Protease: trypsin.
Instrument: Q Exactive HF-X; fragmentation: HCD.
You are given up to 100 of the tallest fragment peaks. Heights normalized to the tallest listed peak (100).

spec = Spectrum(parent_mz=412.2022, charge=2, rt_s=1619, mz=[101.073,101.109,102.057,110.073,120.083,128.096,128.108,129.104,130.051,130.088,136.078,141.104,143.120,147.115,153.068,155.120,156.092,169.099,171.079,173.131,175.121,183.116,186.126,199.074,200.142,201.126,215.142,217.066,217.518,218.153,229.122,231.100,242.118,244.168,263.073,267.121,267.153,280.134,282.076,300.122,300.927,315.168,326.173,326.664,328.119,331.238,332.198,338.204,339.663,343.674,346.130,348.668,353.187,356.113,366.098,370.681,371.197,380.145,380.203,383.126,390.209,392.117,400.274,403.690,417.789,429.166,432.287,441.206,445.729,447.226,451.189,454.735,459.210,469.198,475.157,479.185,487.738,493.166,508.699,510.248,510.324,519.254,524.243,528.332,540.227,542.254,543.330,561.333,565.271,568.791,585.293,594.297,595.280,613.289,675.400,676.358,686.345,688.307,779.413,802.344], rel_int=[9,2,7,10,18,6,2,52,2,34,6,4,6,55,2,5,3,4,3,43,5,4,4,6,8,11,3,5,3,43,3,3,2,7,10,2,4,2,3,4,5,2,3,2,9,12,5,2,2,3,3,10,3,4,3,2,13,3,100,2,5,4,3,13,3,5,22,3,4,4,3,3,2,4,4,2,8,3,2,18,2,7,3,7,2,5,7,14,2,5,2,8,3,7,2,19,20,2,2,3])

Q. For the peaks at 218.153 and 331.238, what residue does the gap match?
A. The distance between the peaks is 113.085, which fits the residue mass of leucine or isoleucine (L/I), 113.084.

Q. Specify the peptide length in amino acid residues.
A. It contains 7 residues.

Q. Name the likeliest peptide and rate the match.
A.
* M(ox)DETLAK | 99%

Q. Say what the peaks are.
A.
* 380.203 = prec-CH4SO++
* 147.115 = y1+
* 129.104 = y1-H2O+
* 218.153 = y2+
* 130.088 = y1-NH3+
* 432.287 = y4+
* 676.358 = y6+
* 561.333 = y5+
* 403.690 = prec-NH3++
* 331.238 = y3+
* 201.126 = y2-NH3+
* 263.073 = b2+
* 328.119 = b3-CH4SO+
* 200.142 = y2-H2O+
* 613.289 = b6-CH4SO+
* 102.057 = E immonium
* 199.074 = b2-CH4SO+
* 542.254 = b5-CH4SO+
* 429.166 = b4-CH4SO+
* 475.157 = b4-H2O+
* 392.117 = b3+
* 346.130 = internal-DET
* 493.166 = b4+
* 101.109 = K immonium

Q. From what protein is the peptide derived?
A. Phosphoketolase family protein (KII88_08430, A0AB35G1H8, Leuconostoc gelidum), residues 787 to 793; the same sequence is also encoded elsewhere (other genes: 1).

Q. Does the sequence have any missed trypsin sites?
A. There are none.